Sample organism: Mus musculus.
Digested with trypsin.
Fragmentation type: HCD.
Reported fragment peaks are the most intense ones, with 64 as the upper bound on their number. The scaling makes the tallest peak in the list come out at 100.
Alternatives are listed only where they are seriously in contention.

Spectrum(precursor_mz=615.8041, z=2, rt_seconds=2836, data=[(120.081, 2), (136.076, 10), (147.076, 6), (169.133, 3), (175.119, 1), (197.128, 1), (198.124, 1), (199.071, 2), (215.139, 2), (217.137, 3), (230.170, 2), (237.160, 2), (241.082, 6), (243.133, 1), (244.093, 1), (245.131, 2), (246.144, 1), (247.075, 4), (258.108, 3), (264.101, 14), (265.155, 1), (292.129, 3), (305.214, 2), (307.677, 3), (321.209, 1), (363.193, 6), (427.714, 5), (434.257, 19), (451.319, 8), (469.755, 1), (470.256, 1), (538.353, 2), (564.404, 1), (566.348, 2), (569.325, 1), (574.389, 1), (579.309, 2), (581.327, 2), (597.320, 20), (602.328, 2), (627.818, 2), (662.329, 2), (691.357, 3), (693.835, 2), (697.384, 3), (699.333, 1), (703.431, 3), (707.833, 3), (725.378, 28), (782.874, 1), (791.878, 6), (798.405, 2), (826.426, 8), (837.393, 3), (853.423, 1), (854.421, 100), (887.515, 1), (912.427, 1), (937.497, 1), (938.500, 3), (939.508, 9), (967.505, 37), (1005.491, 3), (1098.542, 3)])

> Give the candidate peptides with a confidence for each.
1. [TMTpro]-EYQELMN [almost certain, 99%]

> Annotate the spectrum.
264.101 = y2, 434.257 = b1, 597.320 = b2, 725.378 = b3, 854.421 = b4, 967.505 = b5, 1098.542 = b6, 247.075 = y2-NH3, 579.309 = b2-H2O, 837.393 = b4-NH3, 569.325 = a2, 697.384 = a3, 826.426 = a4, 939.508 = a5, 215.139 = int. EL-CO, 217.137 = int. LM-CO, 243.133 = int. EL, 245.131 = int. LM, 258.108 = int. QE, 292.129 = int. YQ, 136.076 = Imm-Y, 305.214 = cleaved tag